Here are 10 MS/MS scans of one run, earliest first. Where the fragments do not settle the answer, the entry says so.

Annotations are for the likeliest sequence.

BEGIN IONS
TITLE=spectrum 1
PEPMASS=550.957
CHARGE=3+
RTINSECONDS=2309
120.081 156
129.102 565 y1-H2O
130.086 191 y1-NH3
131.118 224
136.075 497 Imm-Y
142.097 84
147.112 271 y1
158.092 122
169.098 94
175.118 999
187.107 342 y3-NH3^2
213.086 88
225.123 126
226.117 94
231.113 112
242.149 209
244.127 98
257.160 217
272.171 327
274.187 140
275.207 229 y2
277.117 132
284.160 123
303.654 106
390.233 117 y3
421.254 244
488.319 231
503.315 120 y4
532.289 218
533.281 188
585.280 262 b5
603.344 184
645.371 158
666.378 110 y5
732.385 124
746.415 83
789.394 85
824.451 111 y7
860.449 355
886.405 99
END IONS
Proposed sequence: TPK[Carboxymethyl]EAIEGTYIDKK (moderate, 65%)
Precursor neutral mass: 1649.849 Da

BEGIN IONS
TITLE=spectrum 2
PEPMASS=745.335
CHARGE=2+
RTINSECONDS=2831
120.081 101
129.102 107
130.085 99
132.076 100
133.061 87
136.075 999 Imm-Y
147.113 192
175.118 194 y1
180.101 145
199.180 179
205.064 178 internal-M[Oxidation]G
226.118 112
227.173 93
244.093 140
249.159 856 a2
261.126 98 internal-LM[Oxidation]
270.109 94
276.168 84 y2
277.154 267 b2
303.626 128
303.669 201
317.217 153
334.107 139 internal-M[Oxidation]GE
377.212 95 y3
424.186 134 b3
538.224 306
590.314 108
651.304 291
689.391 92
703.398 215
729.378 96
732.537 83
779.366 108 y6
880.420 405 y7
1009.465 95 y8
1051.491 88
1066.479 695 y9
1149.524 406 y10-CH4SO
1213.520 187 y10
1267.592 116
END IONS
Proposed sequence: YLM[Oxidation]GETQ[Deamidated]LC[Carbamidomethyl]TTR (strong, 85%)
Explained intensity: 60%; Bond coverage: 8 of 11; Precursor neutral mass: 1488.655 Da

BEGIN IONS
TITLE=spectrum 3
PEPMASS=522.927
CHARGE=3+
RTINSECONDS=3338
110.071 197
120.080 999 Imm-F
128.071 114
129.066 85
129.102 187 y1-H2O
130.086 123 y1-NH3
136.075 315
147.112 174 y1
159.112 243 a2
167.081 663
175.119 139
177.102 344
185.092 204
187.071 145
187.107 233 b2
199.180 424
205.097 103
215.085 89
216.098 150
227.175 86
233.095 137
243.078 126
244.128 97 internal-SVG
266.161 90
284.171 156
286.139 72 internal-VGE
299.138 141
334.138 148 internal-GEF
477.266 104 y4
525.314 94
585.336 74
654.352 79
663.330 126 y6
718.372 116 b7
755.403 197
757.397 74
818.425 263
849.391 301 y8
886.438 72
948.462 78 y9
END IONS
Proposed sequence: VSVGEFVGEGEGK[Carboxymethyl]SK (weak, 40%)
Precursor neutral mass: 1565.759 Da

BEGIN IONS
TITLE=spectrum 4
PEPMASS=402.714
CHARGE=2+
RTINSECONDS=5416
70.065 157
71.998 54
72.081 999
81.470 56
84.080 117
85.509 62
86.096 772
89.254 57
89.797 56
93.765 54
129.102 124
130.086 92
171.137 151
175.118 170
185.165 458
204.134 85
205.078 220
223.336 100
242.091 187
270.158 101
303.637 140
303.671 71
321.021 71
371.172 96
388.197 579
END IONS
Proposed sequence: unknown
Precursor neutral mass: 803.413 Da

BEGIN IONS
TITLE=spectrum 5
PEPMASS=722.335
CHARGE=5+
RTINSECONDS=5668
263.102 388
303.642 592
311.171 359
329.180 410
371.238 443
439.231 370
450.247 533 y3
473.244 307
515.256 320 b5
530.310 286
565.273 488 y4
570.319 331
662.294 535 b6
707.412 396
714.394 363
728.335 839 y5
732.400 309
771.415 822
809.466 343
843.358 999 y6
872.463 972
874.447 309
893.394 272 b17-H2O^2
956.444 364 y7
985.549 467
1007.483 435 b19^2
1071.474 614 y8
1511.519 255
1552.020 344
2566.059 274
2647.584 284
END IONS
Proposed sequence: RSAAEM[Oxidation]YGSVTEHPSPSPLLSSSFDLDYDFQR with an M+2 precursor (strong, 90%)
Explained intensity: 38%; Bond coverage: 9 of 31; Precursor neutral mass: 3606.639 Da (M+2 peak)

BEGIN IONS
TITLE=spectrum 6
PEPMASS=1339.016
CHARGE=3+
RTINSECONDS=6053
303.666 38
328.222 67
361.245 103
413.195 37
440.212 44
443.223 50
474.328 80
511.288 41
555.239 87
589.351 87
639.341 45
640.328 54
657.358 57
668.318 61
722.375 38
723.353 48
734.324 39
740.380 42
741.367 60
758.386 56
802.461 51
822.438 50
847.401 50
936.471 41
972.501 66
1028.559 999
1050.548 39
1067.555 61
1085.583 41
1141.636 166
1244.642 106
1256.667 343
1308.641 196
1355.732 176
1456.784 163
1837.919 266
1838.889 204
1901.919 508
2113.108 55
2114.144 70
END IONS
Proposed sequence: no reliable match
Precursor neutral mass: 4014.026 Da

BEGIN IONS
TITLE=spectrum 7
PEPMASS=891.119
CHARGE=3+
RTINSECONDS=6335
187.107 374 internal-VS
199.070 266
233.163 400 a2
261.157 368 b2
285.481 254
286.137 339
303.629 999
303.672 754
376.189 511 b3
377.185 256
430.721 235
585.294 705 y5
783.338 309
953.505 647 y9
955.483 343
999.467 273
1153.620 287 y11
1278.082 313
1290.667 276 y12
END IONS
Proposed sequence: LFDVSEITSAAM[Oxidation]VHSLPTAVPESPR with an M+1 precursor (strong, 90%)
Explained intensity: 45%; Bond coverage: 6 of 24; Precursor neutral mass: 2670.335 Da (M+1 peak)

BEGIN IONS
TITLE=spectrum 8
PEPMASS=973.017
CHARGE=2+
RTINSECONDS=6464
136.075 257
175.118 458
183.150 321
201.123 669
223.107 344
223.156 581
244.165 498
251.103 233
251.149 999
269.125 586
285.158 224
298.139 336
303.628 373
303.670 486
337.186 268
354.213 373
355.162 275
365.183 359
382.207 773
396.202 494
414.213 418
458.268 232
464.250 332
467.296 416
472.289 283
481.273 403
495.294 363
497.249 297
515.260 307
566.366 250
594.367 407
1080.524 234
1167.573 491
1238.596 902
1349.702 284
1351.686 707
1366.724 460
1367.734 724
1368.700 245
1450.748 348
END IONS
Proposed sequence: no reliable match
Precursor neutral mass: 1944.019 Da

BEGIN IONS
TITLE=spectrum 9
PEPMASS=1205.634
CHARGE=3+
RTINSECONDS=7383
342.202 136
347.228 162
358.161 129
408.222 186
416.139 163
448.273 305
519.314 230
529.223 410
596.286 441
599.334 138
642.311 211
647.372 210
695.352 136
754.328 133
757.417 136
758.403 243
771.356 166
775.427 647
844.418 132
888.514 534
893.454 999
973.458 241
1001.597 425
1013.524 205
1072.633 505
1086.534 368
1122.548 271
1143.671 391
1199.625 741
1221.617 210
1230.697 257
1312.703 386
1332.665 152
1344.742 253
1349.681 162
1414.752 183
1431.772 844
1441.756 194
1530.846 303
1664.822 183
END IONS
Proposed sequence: no confident match
Precursor neutral mass: 3613.880 Da

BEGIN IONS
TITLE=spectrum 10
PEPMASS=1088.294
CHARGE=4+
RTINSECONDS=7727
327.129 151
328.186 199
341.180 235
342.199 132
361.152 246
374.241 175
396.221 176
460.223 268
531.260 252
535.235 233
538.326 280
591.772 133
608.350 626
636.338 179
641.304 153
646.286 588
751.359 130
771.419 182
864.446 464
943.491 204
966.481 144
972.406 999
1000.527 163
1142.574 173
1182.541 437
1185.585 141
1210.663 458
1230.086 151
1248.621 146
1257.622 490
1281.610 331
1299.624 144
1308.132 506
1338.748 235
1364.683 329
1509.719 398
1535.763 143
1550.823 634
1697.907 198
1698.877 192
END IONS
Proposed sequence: none found
Precursor neutral mass: 4349.147 Da

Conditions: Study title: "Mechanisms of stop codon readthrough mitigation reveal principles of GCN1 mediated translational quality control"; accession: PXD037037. The study covers Caenorhabditis elegans and Homo sapiens. The proteins were cleaved with trypsin. Note that the data were acquired on Q Exactive HF with HCD fragmentation.